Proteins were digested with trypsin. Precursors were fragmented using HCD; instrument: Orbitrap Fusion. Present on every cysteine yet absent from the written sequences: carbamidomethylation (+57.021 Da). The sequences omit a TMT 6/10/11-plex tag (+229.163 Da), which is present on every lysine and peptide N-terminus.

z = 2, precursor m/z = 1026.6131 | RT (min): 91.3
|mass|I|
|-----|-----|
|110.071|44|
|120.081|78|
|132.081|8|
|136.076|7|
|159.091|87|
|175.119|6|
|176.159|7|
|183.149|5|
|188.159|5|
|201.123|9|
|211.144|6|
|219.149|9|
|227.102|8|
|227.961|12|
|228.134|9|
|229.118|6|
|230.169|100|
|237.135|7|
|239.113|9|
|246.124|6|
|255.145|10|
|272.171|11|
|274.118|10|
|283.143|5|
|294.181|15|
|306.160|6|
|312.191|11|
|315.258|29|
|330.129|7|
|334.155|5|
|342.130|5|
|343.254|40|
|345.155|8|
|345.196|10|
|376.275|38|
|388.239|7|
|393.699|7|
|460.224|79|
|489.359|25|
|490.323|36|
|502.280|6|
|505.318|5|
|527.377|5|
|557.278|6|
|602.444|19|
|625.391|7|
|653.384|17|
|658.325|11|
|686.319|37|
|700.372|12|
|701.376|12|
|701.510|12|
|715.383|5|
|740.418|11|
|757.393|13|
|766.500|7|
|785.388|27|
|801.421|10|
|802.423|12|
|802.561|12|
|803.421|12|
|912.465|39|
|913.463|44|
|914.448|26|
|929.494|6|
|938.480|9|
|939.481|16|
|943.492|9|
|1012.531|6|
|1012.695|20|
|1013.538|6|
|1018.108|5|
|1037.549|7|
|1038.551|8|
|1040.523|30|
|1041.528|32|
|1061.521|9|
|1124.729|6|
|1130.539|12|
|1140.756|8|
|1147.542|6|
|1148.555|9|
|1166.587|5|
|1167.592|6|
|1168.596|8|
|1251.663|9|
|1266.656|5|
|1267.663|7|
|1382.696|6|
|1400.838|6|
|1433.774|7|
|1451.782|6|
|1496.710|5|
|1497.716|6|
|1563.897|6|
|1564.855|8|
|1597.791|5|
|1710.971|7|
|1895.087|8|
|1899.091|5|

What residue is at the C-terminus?
K, that is, lysine.

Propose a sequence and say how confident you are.
IFYSGDQPLTVILK 0.99

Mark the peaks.
whole tag at 230.169, imm(F) at 120.081, b6 isotope at 913.463, b1 at 343.254, b6 at 912.465, y1 at 376.275, b2 at 490.323, b7 isotope at 1041.528, b7 at 1040.523, a1 at 315.258, y2 at 489.359, y7 at 1012.695, y3 at 602.444, b3 at 653.384, int. PLT-H2O at 294.181, y4 at 701.510, y5 at 802.561, int. PLT at 312.191, b4 at 740.418, y8 at 1140.756, imm(Y) at 136.076, a3 at 625.391, a7 isotope at 1013.538, a7 at 1012.531

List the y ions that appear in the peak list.
y1, y2, y3, y4, y5, y7 and y8.

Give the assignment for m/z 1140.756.
What appears at m/z 1140.756 is y8, namely the last 8 residues (QPLTVILK), charge 1+.